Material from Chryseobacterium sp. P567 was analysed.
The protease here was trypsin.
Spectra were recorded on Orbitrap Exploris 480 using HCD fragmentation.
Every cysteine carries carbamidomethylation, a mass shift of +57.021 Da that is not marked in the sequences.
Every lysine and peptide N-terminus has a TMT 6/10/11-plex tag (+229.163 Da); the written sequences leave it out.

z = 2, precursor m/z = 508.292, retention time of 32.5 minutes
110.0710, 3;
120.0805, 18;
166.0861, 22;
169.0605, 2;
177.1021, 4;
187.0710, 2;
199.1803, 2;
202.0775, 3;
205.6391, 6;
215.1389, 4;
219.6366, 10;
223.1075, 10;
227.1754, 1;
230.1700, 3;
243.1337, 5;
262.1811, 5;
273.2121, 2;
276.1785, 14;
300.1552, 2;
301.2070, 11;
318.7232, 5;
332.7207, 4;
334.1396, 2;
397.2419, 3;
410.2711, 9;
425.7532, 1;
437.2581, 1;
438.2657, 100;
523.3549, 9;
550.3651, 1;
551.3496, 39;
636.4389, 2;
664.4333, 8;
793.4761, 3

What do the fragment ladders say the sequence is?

Precursor: m/z 508.292; charge: 2+; neutral mass: 1014.569 Da.

b-ion ladder, read starting at the N-terminus, from a single proton (1.007):
b1 301.2070: +300.1997 = A with the terminal +229.16
b2 438.2657: +137.0587 = H
b3 551.3496: +113.0839 = L/I
b4 664.4333: +113.0837 = L/I
b5 793.4761: +129.0428 = E
Subtracting water and the last b ion from MH+: 204.09 = possibly F + G

Sequence with mass gaps: AHLLE[204.09]. Leu and Ile weigh the same, so both are written L.

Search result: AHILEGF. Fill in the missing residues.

204.09: GF, 204.090 by calculation
Its calculated mass is 1014.570 Da, and the precursor gives 1014.569.

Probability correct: 99%
What each peak is: 166.0861 -> y1; 223.1075 -> y2; 301.2070 -> b1; 438.2657 -> b2; 551.3496 -> b3; 664.4333 -> b4; 332.7207 -> b4(2+); 793.4761 -> b5; 397.2419 -> b5(2+); 425.7532 -> b6(2+); 334.1396 -> y3-H2O; 273.2121 -> a1; 410.2711 -> a2; 523.3549 -> a3; 636.4389 -> a4; 169.0605 -> int. EG-H2O; 187.0710 -> int. EG; 199.1803 -> int. IL-CO; 215.1389 -> int. LE-CO; 227.1754 -> int. IL; 243.1337 -> int. LE; 300.1552 -> int. LEG; 110.0710 -> imm. H; 120.0805 -> imm. F; 230.1700 -> cleaved tag